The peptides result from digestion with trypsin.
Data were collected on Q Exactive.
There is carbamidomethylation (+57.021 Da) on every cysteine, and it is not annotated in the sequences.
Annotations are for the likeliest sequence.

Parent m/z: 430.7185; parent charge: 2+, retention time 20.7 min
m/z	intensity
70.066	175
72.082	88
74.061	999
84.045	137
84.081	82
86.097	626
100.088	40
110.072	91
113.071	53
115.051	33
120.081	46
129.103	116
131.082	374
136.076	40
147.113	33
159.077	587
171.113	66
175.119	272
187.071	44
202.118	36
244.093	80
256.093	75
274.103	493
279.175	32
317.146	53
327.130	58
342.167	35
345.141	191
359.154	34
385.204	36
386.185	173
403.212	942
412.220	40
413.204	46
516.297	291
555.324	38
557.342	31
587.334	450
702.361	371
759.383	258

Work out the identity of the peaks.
{"175.119": "y1", "403.212": "y3", "516.297": "y4", "587.334": "y5", "702.361": "y6", "759.383": "y7", "159.077": "b2", "274.103": "b3", "345.141": "b4", "385.204": "y3-H2O", "386.185": "y3-NH3", "256.093": "b3-H2O", "327.130": "b4-H2O", "74.061": "a1", "131.082": "a2", "317.146": "a4", "187.071": "int(N[Deamidated]A)", "244.093": "int(GN[Deamidated]A)", "70.066": "imm P", "86.097": "imm L/I"}

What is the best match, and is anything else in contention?
TGN[Deamidated]ALPMR
Posterior probability: 0.99

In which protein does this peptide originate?
Large ribosomal subunit protein uL2 (rplB, Q7MYF4), residues 126 to 133.